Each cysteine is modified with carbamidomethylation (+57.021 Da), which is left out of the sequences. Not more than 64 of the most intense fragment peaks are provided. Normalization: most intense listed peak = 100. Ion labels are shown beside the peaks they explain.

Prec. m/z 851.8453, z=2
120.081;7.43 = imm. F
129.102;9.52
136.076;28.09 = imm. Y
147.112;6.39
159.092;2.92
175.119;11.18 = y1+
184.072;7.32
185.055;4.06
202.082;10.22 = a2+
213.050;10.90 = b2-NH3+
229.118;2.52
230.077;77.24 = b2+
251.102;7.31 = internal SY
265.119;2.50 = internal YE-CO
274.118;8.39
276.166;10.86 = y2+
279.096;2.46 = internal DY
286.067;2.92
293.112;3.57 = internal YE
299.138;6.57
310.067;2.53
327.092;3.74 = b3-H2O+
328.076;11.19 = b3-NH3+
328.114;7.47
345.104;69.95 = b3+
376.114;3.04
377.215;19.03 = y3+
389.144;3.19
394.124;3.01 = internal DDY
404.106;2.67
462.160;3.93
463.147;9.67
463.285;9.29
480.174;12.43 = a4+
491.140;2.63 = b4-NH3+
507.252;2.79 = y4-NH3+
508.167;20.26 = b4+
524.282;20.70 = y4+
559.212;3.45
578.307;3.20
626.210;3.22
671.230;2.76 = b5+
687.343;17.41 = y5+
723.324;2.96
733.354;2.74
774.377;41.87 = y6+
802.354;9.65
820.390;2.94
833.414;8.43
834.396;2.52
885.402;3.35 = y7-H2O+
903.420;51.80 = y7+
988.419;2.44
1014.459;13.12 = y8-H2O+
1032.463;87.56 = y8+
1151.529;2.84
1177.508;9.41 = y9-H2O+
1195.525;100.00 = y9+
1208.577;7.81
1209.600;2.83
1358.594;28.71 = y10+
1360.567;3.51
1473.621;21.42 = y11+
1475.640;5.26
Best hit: NDDYYEESYFTTR (prob. 99%)
Modifications: none | Monoisotopic mass: 1701.6795 Da | Share of listed intensity explained: 82% | Protein's organism: Homo sapiens | Stretches of unproven order: N1-D2

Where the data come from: Material from Homo sapiens was analysed. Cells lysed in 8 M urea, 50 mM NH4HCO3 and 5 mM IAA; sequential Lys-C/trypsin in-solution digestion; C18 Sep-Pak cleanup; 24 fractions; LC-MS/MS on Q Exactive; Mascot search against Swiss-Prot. The sample: run type: fraction series; strain: Hep3B; material: cells; health: hepatocellular carcinoma; method: Q Exactive, data-dependent LC-MS/MS; fraction: fraction 18. The experiment used HCD for fragmentation.